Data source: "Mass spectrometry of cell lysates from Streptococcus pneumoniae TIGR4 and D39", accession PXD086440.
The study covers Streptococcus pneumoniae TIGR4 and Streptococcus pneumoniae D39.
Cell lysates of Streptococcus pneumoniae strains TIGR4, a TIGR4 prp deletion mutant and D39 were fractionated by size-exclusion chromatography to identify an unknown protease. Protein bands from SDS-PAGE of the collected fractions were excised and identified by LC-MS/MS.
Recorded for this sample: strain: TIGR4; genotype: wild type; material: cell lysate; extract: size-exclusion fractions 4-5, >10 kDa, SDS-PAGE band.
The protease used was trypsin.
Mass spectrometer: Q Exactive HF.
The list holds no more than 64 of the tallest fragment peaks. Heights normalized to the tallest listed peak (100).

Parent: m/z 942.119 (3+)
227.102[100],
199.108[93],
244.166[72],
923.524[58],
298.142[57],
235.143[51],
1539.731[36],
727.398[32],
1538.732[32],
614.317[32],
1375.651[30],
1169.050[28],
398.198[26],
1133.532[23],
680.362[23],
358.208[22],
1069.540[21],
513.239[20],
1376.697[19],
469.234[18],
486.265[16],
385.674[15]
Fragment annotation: {"199.108": "int PE-CO", "227.102": "int PE", "235.143": "a2", "244.166": "y2", "358.208": "y3", "469.234": "y4-NH3", "486.265": "y4", "614.317": "y5", "727.398": "y6", "923.524": "y8", "1375.651": "y11", "1538.732": "y12", "1539.731": "y12 isotope"}
Hits:
#1 VYPEAGASGGFIHYC[Carbamidomethyl]EYPVLQQNPK 0.90
Elemental formula: C129H186N32O38S
Monoisotopic mass: 2823.3327 Da
Intensity explained: 72%
Cleavages seen: 8 of 24
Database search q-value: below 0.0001
Protein match: Anaerobic ribonucleoside-triphosphate reductase (nrdD, A0A0H2ZR20)
Precursor neutral mass: 2823.335 Da